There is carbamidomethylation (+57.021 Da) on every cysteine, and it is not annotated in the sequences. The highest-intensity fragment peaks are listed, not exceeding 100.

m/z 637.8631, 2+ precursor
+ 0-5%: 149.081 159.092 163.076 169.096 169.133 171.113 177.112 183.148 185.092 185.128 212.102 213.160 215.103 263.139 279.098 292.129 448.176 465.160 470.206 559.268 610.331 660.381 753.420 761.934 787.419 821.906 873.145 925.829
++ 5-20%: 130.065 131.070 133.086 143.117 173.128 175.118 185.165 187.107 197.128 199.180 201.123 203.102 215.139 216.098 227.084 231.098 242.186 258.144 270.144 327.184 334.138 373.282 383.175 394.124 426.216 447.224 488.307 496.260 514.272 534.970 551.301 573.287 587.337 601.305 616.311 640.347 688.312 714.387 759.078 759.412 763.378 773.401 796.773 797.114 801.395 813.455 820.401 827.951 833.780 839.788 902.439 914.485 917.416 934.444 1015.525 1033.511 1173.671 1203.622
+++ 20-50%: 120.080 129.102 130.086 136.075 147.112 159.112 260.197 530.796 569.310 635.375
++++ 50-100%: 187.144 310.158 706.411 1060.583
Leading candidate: TLK(bio)AFDILK (prob. 90%)
Theoretical neutral mass: 1273.7104 Da; Intensity explained: 50%; Bond coverage: 8 of 8; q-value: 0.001; Source protein: Cysteine--tRNA ligase, cytoplasmic (CysRS, Q7KN90); Organism: Drosophila melanogaster; Measured neutral mass: 1273.712 Da; Order not fixed by the main ion series: none
Peaks accounted for:
ion	m/z
y1	147.112
y2	260.197
y3	373.282
y4	488.307
y5	635.375
y6	706.411
y7	1060.583
y7^2+	530.796
y8	1173.671
y8^2+	587.337
b2	215.139
b3	569.310
b4	640.347
b5	787.419
b6	902.439
b7	1015.525
y1-H2O	129.102
y1-NH3	130.086
y2-H2O	242.186
b2-H2O	197.128
b3-H2O	551.301
a2	187.144
AFD internal	334.138
K(bio)A internal	426.216
AFDI internal	447.224
K(bio)AF internal	573.287
K(bio)AFD internal	688.312
imm F	120.080

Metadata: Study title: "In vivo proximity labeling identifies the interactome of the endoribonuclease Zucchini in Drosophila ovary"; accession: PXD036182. The sample derives from Drosophila melanogaster. Peptides were produced with trypsin as the protease. Acquired on Orbitrap Eclipse with HCD.